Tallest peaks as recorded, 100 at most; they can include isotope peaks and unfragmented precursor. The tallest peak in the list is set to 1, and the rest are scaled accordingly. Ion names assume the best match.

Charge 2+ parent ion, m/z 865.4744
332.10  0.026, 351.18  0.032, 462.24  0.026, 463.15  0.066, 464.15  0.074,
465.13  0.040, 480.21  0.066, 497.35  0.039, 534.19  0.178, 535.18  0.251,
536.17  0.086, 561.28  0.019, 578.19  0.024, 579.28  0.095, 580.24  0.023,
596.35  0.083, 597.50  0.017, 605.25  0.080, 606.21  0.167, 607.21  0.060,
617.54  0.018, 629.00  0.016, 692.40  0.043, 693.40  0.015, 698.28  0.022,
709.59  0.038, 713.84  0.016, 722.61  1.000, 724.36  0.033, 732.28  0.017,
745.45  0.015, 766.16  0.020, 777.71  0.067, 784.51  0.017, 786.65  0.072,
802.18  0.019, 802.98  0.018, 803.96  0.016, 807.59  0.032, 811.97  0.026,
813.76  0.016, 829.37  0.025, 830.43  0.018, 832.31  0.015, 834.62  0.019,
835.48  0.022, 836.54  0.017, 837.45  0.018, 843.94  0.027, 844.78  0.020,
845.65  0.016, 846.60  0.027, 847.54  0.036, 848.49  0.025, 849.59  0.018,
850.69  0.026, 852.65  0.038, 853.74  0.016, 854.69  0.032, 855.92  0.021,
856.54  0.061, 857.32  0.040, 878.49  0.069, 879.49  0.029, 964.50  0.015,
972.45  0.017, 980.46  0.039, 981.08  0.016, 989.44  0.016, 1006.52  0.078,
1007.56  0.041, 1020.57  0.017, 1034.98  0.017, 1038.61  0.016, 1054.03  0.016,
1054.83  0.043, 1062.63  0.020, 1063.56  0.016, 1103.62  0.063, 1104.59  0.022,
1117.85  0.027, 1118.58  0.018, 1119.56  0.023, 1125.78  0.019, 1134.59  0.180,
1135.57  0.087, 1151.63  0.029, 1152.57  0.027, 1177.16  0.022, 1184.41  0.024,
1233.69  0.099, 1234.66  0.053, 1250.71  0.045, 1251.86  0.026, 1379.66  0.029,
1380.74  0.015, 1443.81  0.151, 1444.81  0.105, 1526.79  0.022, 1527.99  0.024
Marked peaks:
  351.18 y3
  692.40 y6
  878.49 y7
  1006.52 y8
  1134.59 y9
  1233.69 y10
  1443.81 y12
  722.61 y12²⁺
  497.35 b5
  596.35 b6
  724.36 b7
  1151.63 b10
  1250.71 b11
  1379.66 b12
  1526.79 b13
  462.24 y4-H2O
  463.15 y4-NH3
  835.48 b8-NH3
  579.28 y5 or b6-NH3
  856.54 precursor-H2O²⁺
  597.50 b6 isotope
  693.40 y6 isotope
  879.49 y7 isotope
  1007.56 y8 isotope
  1135.57 y9 isotope
  1234.66 y10 isotope
  1251.86 b11 isotope
  1380.74 b12 isotope
  1444.81 y12 isotope
  1527.99 b13 isotope
Best match: TGQPLVQQWIVEFGK
Probability correct: 99%
Matched intensity: 51% | Bond coverage: 10 of 14 | Measured neutral mass: 1728.934 Da

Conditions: Organism of origin: Acidithiobacillus caldus. Experimental condition: strain: DSM 8584; genome: GCF_000175575.2; setting: axenic continuous culture, 38 °C; medium: Mackintosh basal salt medium with 5 mM potassium tetrathionate, pH 2.0. Enzyme used for proteolysis: trypsin. MS/MS on LTQ Orbitrap Elite, fragmentation by CID. MS2 resolution: low (0.5 m/z tolerance).